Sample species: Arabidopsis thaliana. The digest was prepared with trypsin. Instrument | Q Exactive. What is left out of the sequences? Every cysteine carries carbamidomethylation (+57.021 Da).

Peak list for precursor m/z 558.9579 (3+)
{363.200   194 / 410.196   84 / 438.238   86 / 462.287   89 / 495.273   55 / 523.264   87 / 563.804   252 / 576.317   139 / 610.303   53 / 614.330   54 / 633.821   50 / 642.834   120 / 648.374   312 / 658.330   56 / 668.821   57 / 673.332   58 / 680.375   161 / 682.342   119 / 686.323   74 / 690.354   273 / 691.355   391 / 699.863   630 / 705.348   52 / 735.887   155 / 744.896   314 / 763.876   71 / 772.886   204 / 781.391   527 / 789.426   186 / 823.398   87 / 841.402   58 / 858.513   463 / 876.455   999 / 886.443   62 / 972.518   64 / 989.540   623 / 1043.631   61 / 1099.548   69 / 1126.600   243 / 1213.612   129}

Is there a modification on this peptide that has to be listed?
No.

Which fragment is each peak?
y(3) +TSR	363.200
y(5) +NV	576.317
y(6) +N	690.354
y(7) +V	789.426
y(8) +S	876.455
y(9) +L	989.540
y(9)^2	495.273
y(10) +H	1126.600
y(10)^2	563.804
y(11)^2 +T	614.330
y(12)^2 +G	642.834
y(13)^2 +N	699.863
y(14)^2 +Y	781.391
b(6)	686.323
b(8) +LS	886.443
b(10) +VN	1099.548
b(11) +N	1213.612
y(6)-17	673.332
y(9)-17	972.518
y(13)-17^2	691.355
y(14)-17^2	772.886
a(6)	658.330

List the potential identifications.
* LYNGTHLSVNNVTSR [confident, 99%]
Probably co-isolated: AIESNDGKPLPLYQK, charge 3, m/z 558.30; its peaks: y(3) 438.238, y(5) 648.374, y(7) 858.513, y(9) 1043.631